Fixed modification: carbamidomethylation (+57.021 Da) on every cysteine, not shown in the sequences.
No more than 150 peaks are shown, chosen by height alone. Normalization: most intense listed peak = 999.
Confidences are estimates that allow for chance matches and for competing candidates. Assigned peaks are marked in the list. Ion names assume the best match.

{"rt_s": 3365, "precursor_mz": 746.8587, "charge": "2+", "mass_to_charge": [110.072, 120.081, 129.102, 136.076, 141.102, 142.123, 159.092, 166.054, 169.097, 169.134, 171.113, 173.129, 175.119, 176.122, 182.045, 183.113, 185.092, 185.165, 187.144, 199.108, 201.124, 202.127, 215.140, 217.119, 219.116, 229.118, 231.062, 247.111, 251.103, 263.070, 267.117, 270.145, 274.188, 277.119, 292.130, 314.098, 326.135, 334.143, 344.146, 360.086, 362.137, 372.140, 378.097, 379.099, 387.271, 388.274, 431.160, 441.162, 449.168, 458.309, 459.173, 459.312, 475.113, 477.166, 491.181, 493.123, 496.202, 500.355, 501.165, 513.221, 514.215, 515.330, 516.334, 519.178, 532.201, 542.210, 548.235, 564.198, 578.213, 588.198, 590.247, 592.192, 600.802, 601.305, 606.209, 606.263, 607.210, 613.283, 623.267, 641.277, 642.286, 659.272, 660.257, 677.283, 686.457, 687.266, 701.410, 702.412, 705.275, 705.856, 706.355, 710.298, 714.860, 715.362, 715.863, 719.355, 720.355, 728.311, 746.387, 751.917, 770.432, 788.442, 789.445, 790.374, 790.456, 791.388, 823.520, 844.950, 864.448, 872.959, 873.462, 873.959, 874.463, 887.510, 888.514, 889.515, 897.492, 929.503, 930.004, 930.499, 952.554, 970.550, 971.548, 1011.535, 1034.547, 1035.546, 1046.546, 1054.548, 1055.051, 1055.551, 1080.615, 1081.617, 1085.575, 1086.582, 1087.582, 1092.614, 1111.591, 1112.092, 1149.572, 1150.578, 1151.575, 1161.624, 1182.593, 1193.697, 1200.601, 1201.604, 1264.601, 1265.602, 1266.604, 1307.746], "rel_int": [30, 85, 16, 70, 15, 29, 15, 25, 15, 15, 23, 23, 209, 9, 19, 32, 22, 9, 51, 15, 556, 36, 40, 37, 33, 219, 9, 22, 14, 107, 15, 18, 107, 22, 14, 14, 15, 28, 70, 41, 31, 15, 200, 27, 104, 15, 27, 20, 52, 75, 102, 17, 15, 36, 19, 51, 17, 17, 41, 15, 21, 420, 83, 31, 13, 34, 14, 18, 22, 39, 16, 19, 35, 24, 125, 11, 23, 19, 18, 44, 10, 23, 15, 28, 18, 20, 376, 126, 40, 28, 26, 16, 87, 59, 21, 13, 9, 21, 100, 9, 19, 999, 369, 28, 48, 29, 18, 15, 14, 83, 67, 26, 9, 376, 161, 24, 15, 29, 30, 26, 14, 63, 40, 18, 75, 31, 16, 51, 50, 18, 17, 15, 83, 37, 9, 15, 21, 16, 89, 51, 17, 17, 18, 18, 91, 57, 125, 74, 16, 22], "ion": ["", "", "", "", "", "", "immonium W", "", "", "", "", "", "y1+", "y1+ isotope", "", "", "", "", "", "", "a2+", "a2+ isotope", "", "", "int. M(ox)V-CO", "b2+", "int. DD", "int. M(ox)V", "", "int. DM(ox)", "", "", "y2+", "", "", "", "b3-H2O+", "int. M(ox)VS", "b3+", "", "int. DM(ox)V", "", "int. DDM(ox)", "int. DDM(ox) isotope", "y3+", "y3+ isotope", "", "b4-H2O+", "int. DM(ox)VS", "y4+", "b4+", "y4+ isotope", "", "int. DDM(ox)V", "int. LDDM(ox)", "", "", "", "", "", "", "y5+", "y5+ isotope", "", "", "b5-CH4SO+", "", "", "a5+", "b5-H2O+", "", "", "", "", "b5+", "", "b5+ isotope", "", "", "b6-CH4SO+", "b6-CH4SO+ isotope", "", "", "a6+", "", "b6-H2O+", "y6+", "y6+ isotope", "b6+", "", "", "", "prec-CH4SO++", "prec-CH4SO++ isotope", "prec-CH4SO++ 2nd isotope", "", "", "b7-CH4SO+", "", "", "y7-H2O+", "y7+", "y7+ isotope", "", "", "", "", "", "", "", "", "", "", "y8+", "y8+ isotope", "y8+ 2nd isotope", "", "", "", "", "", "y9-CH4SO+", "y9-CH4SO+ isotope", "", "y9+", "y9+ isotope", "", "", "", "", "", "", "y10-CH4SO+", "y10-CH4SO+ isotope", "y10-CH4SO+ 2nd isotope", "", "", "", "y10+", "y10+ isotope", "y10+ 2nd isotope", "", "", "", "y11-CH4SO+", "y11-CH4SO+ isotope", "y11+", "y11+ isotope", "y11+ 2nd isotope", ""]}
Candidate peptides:
#1 DLDDM(ox)VSWGALVR, 99%
Theoretical neutral mass: 1491.7028 Da; Explained intensity: 75%; Backbone bonds with an ion: 11 of 12; From protein: NAD-reducing hydrogenase HoxS subunit alpha (hoxF, P22317); Neutral mass: 1491.703 Da; Stretches of unproven order: D1-L2

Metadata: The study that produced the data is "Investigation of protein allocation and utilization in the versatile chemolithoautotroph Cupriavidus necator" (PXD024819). This one is from Cupriavidus necator H16. Proteins were cut into peptides with trypsin. Mass spectrometer: Q Exactive HF. Fragmentation method: HCD.